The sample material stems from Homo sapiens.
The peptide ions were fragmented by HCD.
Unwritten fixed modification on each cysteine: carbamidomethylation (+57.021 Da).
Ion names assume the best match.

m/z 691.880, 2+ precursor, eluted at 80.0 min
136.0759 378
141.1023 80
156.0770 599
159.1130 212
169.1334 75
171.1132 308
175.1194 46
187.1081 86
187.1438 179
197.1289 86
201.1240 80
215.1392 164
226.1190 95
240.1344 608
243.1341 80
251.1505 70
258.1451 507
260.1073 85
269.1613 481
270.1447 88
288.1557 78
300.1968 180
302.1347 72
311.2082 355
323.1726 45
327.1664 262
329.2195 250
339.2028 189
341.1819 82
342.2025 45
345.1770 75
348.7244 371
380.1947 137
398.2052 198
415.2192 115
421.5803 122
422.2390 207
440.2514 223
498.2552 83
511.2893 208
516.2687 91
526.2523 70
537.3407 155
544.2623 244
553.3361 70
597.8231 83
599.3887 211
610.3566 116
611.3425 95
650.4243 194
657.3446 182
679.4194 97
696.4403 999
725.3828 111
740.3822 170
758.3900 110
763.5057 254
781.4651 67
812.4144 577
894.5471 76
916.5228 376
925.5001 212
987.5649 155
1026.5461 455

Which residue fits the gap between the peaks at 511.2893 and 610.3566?
Taking the difference yields 99.0673, in agreement with valine (V), residue mass 99.0684.

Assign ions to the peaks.
| m/z | ion |
|---|---|
| 156.0770 | y1 |
| 171.1132 | b2 |
| 240.1344 | b3-H2O |
| 251.1505 | y2-H2O |
| 258.1451 | b3 |
| 269.1613 | y2 |
| 270.1447 | internal SVT-H2O |
| 288.1557 | internal SVT |
| 302.1347 | internal SDV |
| 339.2028 | b4-H2O |
| 342.2025 | internal VLE |
| 345.1770 | internal GSVT |
| 380.1947 | y3-H2O |
| 398.2052 | y3 |
| 415.2192 | internal ISDV |
| 440.2514 | b5-H2O |
| 511.2893 | y4 |
| 553.3361 | b6-H2O |
| 597.8231 | y11-H2O²⁺ |
| 610.3566 | y5 |
| 725.3828 | y6 |
| 812.4144 | y7 |
| 925.5001 | y8 |
| 1026.5461 | y9 |

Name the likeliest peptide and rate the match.
#1 IGSVTISDVLEIH	99%